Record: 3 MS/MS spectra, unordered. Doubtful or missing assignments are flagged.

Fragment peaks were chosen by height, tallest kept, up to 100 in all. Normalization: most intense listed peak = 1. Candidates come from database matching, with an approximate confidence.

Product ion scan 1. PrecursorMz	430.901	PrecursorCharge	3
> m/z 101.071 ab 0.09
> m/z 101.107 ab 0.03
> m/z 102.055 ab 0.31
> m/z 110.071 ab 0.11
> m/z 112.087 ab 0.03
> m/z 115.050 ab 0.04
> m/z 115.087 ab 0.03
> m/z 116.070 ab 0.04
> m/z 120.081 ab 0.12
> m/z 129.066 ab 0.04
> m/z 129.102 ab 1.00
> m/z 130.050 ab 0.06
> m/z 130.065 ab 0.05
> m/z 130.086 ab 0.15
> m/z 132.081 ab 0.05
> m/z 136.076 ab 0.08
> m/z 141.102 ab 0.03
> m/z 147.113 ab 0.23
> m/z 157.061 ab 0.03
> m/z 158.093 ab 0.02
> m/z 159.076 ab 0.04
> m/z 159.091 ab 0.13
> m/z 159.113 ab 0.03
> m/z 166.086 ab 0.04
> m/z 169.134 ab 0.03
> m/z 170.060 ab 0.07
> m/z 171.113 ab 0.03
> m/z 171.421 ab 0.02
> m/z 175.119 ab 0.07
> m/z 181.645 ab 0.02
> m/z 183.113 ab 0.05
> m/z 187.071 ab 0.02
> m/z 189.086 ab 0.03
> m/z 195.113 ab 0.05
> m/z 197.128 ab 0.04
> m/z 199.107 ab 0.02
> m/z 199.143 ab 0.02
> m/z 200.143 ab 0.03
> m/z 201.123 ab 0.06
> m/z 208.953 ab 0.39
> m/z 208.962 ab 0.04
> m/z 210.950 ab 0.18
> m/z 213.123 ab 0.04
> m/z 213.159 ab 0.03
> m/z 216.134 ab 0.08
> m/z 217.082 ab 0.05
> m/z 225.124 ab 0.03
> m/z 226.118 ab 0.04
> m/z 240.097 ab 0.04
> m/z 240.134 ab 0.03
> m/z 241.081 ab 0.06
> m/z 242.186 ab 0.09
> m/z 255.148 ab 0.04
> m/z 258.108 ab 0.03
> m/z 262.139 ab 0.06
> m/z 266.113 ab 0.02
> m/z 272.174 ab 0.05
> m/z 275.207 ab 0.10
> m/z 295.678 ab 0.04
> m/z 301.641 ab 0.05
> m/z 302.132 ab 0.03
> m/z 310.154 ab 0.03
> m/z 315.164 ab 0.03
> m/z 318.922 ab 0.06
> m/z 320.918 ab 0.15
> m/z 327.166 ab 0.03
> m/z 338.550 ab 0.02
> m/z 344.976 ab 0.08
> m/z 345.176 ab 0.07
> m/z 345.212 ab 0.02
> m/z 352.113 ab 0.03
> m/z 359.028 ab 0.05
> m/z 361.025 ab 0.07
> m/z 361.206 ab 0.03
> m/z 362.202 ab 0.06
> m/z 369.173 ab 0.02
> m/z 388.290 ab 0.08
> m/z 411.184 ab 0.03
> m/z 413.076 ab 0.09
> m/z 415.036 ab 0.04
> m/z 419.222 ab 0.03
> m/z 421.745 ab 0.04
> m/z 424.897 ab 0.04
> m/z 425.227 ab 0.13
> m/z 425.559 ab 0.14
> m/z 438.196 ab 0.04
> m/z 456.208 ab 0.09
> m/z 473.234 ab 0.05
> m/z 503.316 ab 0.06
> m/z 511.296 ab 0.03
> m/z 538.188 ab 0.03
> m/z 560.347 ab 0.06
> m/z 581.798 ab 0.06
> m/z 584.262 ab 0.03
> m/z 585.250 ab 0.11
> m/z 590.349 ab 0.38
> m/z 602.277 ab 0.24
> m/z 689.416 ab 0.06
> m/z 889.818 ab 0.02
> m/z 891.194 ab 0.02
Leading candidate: [+57.0215]-LQSSEVEVKSK - 90%
Peaks accounted for: {"y1+ +K": 147.113, "y5+": 590.349, "y5++": 295.678, "y6+ +V": 689.416, "y6++": 345.212, "b1+ +[+57.0215]-L": 171.113, "b4+ +QSS": 473.234, "b5+ +E": 602.277, "y1-H2O+": 129.102, "y1-NH3+": 130.086, "y2-H2O+": 216.134, "b3-NH3+": 369.173, "b4-NH3+": 456.208, "b5-H2O+": 584.262, "b5-NH3+": 585.250, "parent-H2O+++": 424.897, "parent-NH3+++": 425.227, "immonium Q": 101.071, "immonium K": 101.107, "immonium E": 102.055, "parent-NH3+++ 13C": 425.559}

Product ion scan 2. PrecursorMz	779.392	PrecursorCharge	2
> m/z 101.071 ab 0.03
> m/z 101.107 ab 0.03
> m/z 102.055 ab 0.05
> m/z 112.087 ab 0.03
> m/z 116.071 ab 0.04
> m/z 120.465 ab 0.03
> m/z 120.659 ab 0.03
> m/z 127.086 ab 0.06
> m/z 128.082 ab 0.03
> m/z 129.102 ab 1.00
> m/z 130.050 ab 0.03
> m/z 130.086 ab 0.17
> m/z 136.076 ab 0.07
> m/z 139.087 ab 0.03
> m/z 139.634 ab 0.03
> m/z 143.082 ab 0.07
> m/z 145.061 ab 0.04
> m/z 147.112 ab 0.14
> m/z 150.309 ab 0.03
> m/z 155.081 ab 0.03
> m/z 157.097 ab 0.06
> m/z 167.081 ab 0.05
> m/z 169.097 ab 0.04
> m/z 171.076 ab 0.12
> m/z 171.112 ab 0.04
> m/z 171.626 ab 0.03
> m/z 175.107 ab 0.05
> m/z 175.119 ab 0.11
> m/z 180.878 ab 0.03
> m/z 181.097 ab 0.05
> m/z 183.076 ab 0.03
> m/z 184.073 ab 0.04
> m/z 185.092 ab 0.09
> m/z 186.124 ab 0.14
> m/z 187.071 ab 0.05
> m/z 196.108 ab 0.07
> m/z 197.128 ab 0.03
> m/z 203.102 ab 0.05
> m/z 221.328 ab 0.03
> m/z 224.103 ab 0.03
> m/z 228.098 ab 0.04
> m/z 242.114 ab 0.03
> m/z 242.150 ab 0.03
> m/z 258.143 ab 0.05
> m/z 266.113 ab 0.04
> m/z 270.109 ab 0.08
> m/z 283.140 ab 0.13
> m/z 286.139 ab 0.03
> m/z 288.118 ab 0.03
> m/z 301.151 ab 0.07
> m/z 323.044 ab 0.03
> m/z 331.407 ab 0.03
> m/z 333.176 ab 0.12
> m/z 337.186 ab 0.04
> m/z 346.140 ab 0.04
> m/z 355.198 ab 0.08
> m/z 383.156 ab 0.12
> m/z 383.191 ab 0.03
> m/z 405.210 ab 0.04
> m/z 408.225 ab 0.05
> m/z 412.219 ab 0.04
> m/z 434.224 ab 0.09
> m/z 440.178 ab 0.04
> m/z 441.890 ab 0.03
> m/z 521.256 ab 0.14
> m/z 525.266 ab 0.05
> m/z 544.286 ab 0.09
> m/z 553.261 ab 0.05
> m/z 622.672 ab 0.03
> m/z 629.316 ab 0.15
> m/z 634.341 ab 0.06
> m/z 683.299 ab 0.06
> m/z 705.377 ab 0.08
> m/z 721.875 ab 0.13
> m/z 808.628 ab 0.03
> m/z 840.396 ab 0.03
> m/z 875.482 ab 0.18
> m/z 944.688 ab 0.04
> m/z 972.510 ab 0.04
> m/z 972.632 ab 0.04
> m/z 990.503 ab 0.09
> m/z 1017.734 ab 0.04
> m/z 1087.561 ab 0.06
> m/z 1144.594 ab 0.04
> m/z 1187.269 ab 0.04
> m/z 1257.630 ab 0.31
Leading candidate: unidentified

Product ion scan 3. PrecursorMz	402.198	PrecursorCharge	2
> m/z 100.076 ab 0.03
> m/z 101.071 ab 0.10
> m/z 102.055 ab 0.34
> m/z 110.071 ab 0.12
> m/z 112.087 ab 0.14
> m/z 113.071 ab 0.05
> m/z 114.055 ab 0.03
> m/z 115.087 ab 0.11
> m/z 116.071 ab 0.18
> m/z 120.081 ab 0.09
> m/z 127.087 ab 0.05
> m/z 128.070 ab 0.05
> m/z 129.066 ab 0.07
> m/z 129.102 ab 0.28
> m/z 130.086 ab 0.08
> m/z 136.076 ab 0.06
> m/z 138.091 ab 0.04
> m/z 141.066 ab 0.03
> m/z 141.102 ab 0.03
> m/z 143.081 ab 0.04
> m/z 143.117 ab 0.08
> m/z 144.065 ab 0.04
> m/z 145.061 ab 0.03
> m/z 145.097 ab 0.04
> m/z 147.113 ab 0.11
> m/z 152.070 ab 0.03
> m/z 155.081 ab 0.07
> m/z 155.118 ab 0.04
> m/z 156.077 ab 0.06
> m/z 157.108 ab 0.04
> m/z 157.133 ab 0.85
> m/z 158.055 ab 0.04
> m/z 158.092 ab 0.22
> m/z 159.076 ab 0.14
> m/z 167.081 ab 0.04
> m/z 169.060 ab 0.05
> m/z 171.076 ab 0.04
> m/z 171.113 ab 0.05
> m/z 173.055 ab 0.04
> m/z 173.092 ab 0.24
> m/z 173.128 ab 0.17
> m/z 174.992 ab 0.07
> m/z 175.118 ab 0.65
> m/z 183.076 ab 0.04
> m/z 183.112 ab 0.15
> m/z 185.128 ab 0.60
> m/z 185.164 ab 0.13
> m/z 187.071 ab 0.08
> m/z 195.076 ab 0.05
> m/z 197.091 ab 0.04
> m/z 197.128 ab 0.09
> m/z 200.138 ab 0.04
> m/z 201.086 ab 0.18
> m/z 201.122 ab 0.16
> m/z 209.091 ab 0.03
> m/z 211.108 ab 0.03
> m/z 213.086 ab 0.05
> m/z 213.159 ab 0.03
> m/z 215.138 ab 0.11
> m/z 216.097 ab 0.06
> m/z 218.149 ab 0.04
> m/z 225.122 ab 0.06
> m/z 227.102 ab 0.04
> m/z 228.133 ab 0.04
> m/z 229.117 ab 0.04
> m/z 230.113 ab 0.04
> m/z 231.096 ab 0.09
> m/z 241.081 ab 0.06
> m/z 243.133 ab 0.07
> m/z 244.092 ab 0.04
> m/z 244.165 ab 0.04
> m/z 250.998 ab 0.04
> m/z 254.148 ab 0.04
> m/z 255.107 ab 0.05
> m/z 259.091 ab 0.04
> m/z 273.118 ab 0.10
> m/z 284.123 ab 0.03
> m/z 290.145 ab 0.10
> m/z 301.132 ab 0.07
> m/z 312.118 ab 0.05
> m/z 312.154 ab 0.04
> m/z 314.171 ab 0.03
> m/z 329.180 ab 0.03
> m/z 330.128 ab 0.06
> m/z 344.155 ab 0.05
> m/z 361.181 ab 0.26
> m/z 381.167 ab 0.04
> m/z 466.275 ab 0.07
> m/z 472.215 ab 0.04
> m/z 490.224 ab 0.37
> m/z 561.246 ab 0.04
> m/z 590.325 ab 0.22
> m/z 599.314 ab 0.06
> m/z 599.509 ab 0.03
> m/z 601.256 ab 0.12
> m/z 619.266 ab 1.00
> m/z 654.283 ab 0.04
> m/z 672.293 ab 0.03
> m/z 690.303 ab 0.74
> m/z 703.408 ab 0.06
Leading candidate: LAEEADR - 99%
Peaks accounted for: {"y1+ +R": 175.118, "y2+ +D": 290.145, "y3+ +A": 361.181, "y4+ +E": 490.224, "y5+ +E": 619.266, "y6+ +A": 690.303, "b2+ +LA": 185.128, "b3+ +E": 314.171, "y1-H2O+": 157.108, "y1-NH3+": 158.092, "y2-NH3+": 273.118, "y3-NH3+": 344.155, "y4-H2O+": 472.215, "y5-H2O+": 601.256, "y5-H2O++": 301.132, "y6-H2O+": 672.293, "a2+": 157.133, "internal AD-CO": 159.076, "internal AE-CO": 173.092, "internal AE-H2O": 183.076, "internal AD": 187.071, "internal AE": 201.086, "internal EE-CO": 231.096, "internal EE-H2O": 241.081, "internal EE": 259.091, "internal AEE-H2O": 312.118, "internal AEE": 330.128, "immonium E": 102.055, "immonium R-NH3": 112.087}

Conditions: Protein digestion was performed with trypsin. The experiment used Q Exactive as its mass spectrometer.